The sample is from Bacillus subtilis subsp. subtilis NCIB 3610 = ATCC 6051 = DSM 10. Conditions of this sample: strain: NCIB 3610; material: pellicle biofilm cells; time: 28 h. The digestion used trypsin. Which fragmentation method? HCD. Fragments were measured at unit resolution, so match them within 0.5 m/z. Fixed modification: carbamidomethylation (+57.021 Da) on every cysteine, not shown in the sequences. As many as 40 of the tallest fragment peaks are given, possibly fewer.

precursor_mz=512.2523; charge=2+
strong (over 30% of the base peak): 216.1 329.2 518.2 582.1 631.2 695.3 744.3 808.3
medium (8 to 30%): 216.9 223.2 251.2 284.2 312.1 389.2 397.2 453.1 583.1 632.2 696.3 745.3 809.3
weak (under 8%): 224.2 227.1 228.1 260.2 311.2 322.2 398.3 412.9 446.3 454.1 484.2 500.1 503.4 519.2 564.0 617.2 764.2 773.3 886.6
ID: TNLLEMM[+15.9949]R
Probability correct: 80%
Competing matches: TNLLEM[+15.9949]MR - 15%
Source protein: Isochorismatase (dhbB, P45743); Taxon: Bacillus subtilis; Observed mass: 1022.490 Da
Assignments (top candidate):
| m/z | ion |
|---|---|
| 216.1 | b2 |
| 311.2 | b3-H2O |
| 312.1 | b3-NH3 |
| 322.2 | y2 |
| 329.2 | b3 |
| 453.1 | y3 |
| 454.1 | y3 isotope |
| 582.1 | y4 |
| 583.1 | y4 isotope |
| 695.3 | y5 |
| 696.3 | y5 isotope |
| 808.3 | y6 |
| 809.3 | y6 isotope |